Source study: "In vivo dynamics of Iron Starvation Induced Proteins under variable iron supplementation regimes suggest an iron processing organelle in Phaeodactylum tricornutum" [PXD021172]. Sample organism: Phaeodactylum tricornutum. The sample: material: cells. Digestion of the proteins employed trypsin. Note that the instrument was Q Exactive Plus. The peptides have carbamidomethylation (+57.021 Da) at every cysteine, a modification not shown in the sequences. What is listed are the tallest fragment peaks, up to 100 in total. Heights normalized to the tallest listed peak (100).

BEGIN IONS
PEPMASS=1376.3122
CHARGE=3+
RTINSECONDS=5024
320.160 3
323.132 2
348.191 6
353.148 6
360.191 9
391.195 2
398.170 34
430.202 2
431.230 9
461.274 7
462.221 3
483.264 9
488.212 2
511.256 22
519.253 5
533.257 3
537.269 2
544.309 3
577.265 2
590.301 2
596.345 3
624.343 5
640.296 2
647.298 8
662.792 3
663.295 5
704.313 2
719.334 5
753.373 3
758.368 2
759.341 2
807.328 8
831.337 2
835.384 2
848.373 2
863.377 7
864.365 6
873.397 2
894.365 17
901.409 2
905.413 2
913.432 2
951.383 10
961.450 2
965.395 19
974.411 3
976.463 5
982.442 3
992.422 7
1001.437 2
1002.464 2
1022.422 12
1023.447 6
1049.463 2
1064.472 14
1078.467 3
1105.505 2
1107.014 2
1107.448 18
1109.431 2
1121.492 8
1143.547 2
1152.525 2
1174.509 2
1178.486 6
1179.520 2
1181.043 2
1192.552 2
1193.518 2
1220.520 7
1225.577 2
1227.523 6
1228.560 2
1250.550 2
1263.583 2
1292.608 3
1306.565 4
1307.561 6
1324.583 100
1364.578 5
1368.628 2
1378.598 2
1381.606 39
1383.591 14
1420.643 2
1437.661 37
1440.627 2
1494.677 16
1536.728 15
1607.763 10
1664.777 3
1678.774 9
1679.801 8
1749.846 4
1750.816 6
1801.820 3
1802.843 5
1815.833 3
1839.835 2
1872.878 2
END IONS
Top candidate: not identified
Observed mass: 4125.915 Da